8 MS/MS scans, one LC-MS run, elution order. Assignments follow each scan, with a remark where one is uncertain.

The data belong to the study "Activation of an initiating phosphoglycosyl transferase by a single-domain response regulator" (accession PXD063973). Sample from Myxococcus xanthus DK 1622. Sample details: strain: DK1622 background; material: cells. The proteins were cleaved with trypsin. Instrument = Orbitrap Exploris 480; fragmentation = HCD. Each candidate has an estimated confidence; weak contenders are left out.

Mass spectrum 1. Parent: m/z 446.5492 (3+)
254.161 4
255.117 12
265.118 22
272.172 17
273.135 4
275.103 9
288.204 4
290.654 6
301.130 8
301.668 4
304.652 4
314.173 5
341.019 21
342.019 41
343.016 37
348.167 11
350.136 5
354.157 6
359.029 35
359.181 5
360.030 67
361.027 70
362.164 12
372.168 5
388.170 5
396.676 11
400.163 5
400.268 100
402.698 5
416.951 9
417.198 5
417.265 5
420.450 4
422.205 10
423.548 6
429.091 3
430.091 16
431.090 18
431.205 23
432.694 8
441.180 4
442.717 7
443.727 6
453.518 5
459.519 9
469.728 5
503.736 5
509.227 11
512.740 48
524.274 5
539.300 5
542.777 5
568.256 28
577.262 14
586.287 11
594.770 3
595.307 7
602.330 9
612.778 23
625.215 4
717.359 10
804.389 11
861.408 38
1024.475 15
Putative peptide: ELAYTGGDVDAAR
Confidence in the match: low
Precursor neutral mass: 1336.626 Da
Explained peaks:
861.408	y9
431.205	y9^2
1024.475	y10 +Y
512.740	y10^2
314.173	b3 +ELA
372.168	y8-NH3^2
422.205	y9-H2O^2
503.736	y10-H2O^2

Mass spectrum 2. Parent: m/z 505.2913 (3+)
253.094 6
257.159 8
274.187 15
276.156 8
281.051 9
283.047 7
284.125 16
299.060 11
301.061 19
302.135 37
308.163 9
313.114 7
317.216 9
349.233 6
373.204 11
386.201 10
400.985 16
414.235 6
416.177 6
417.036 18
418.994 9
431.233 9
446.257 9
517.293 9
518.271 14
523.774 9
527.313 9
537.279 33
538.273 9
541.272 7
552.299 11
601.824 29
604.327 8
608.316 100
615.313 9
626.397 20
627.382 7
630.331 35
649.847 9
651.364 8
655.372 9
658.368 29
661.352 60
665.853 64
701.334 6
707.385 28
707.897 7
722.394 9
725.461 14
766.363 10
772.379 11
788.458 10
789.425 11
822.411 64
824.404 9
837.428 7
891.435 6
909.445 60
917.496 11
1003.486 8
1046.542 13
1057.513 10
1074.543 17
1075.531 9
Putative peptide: VVIKADVQGSAEAVK
Confidence in the match: very high
Theoretical neutral mass: 1512.8512 Da | Precursor neutral mass: 1512.852 Da | Residues the ladder does not order: A13-K15
Explained peaks:
317.216	y3 +AVK
446.257	y4 +E
517.293	y5 +A
604.327	y6 +S
661.352	y7 +G
789.425	y8 +Q
1003.486	y10 +DV
1074.543	y11 +A
601.824	y12^2 +K
658.368	y13^2 +I
707.897	y14^2 +V
626.397	b6
725.461	b7 +V
772.379	y8-NH3
386.201	y8-H2O^2
1057.513	y11-NH3
649.847	y13-NH3^2
414.235	int. KADV

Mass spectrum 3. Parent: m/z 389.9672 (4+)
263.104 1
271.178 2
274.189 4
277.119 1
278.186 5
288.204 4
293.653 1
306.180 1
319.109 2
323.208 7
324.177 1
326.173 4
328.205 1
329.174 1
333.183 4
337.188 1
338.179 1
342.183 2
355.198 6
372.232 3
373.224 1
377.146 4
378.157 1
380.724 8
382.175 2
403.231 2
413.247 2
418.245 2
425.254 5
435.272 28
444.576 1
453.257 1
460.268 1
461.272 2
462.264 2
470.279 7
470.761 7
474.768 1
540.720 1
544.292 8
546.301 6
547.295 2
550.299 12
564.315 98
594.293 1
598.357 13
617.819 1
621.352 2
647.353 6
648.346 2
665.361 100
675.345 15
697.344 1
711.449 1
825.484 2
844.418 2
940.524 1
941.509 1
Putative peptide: KPPFFDNLPKEPK
Confidence in the match: high
Theoretical neutral mass: 1555.8399 Da | Precursor neutral mass: 1555.840 Da | Residues the ladder does not order: K1-P2, P9-K13
Explained peaks:
598.357	y5
711.449	y6 +L
825.484	y7 +N
413.247	y7^2
940.524	y8 +D
470.761	y8^2
544.292	y9^2 +F
617.819	y10^2 +F
444.576	y11^3 +P
323.208	b3 +KPP
470.279	b4 +F
355.198	y3-H2O
306.180	b3-NH3
453.257	b4-NH3
648.346	b11-H2O^2

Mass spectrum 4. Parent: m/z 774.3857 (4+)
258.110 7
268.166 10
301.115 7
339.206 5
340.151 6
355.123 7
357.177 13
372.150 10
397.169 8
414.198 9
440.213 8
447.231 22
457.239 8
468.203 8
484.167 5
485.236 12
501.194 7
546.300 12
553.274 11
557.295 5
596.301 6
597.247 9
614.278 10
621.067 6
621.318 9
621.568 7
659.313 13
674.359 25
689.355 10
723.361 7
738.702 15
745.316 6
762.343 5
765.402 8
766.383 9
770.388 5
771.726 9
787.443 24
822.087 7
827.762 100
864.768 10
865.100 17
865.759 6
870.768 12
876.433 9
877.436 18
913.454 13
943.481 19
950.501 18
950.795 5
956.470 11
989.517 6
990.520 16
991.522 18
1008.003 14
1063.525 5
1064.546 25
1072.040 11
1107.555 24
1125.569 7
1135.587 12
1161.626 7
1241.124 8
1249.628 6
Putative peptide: LNEGAEPAVAQEGANVVKPDSARPFEADGR
Confidence in the match: high
Theoretical neutral mass: 3093.5116 Da | Precursor neutral mass: 3093.514 Da | Residues the ladder does not order: L1-N2, P7-A8, G13-V17, P19-D20, S21-R30
Explained peaks:
553.274	y10^2
659.313	y12^2 +PD
723.361	y13^2 +K
943.481	y18^2
1008.003	y19^2 +E
1072.040	y20^2 +Q
1107.555	y21^2 +A
738.702	y21^3
771.726	y22^3 +V
1241.124	y24^2 +PA
827.762	y24^3
870.768	y25^3 +E
913.454	y27^3 +GA
956.470	y28^3 +E
357.177	b3 +LNE
414.198	b4 +G
485.236	b5 +A
614.278	b6 +E
340.151	b3-NH3
397.169	b4-NH3
597.247	b6-NH3
457.239	a5
258.110	int. QE
268.166	int. PAV
301.115	int. NEG
339.206	int. PAVA
372.150	int. NEGA
596.301	int. PAVAQE

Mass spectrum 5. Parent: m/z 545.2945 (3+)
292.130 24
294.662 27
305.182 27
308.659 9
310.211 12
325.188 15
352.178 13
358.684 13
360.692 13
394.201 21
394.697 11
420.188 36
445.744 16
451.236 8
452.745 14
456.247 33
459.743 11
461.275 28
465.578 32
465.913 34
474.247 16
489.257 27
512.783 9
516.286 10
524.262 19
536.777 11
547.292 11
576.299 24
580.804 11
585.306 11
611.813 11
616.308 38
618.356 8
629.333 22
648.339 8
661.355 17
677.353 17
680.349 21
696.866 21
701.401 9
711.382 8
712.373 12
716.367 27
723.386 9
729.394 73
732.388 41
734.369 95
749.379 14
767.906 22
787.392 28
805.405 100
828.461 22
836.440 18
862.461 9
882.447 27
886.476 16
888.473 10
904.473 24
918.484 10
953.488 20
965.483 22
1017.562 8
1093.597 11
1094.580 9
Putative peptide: VAAAVEKEGVGVWYR
Confidence in the match: very high
Theoretical neutral mass: 1632.8624 Da | Precursor neutral mass: 1632.862 Da | Residues the ladder does not order: G9-V10, G11-V12, W13-R15
Explained peaks:
524.262	y3 +WYR
680.349	y5 +GV
836.440	y7 +GV
965.483	y8 +E
547.292	y9^2 +K
611.813	y10^2 +E
661.355	y11^2 +V
696.866	y12^2 +A
732.388	y13^2 +A
767.906	y14^2 +A
474.247	y8-H2O^2
723.386	y13-H2O^2

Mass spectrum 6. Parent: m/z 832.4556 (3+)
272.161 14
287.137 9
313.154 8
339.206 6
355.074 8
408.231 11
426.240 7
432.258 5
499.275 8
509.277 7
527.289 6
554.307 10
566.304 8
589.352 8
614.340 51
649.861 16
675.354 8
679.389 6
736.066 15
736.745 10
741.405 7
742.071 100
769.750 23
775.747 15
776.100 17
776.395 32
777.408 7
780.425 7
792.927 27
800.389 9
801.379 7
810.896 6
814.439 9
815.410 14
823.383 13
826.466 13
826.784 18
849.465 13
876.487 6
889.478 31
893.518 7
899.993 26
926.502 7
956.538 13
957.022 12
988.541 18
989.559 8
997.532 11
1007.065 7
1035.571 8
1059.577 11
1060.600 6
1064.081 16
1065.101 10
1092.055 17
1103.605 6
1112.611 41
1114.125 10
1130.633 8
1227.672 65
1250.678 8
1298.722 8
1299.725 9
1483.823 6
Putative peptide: LGTPGGTLTLTGQAPAAVLTNEKER
Confidence in the match: very high
Theoretical neutral mass: 2494.3391 Da | Precursor neutral mass: 2494.345 Da | Residues the ladder does not order: L1-T3, G12-Q13, N21-E22, K23-R25
Explained peaks:
432.258	y3 +KER
675.354	y5 +NE
776.395	y6 +T
889.478	y7 +L
988.541	y8 +V
1059.577	y9 +A
1130.633	y10 +A
1227.672	y11 +P
614.340	y11^2
1298.722	y12 +A
649.861	y12^2
1483.823	y14 +GQ
792.927	y15^2 +T
849.465	y16^2 +L
899.993	y17^2 +T
956.538	y18^2 +L
1007.065	y19^2 +T
1035.571	y20^2 +G
1064.081	y21^2 +G
1112.611	y22^2 +P
742.071	y22^3
272.161	b3 +LGT
426.240	b5 +PG
287.137	y2-NH3
1103.605	y22-H2O^2
408.231	b5-H2O
566.304	b7-H2O
679.389	b8-H2O
780.425	b9-H2O
893.518	b10-H2O
1250.678	b14-H2O
826.466	prec-H2O^3
826.784	prec-NH3^3
313.154	int. GTPG
339.206	int. PAAV
527.289	int. PGGTLT
1299.725	y12 13C

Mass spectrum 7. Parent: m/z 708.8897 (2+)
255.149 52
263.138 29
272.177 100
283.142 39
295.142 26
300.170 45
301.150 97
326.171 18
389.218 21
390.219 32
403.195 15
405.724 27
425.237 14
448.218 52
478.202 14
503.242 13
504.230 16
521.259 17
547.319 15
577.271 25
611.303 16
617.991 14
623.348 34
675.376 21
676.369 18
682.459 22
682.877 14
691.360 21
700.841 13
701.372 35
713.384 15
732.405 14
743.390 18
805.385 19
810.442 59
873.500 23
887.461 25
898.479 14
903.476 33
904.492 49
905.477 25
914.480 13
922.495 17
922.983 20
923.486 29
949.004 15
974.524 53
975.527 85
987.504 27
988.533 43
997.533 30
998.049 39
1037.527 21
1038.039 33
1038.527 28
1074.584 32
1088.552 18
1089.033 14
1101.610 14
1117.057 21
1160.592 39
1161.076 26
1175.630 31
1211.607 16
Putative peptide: ELTVADIQSALTR
Confidence in the match: high
Theoretical neutral mass: 1415.7620 Da | Precursor neutral mass: 1415.765 Da | Residues the ladder does not order: E1-V4, D6-I7, S9-R13
Explained peaks:
547.319	y5
675.376	y6 +Q
903.476	y8 +DI
974.524	y9 +A
326.171	b3-H2O
425.237	b4-H2O
611.303	b6-H2O

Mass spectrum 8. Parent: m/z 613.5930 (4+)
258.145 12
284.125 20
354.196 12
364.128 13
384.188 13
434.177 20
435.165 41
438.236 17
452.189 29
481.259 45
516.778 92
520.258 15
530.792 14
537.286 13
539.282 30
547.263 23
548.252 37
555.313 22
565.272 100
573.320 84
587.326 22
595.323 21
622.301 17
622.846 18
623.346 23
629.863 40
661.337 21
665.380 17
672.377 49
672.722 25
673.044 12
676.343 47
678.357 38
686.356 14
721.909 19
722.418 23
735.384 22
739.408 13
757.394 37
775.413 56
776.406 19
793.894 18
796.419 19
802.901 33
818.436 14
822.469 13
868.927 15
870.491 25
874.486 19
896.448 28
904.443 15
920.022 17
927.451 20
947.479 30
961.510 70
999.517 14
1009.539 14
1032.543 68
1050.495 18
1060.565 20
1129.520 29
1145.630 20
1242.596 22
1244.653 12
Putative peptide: KTPSAQPGEIVVALIEDEATVKR
Confidence in the match: high
Theoretical neutral mass: 2450.3381 Da | Precursor neutral mass: 2450.343 Da | Residues the ladder does not order: K1-Q6, P7-E9, D17-R23
Explained peaks:
818.436	y7
947.479	y8 +E
1060.565	y9 +I
530.792	y9^2
354.196	y9^3
587.326	y10^2 +L
622.846	y11^2 +A
672.377	y12^2 +V
721.909	y13^2 +V
920.022	y17^2
896.448	b9
1009.539	b10 +I
595.323	b6-H2O
623.346	y11^2 13C
Apparently also in the isolation window: QHDALLGAEDPKLSEMALLASVVHTYQK, 5+, precursor 613.72. Ions: y3 438.236, b4 452.189, y4 539.282, b5 565.272, y5 676.343, b6 678.357, b7 735.384, y6 775.413, y8 961.510, y9 1032.543, y10 1145.630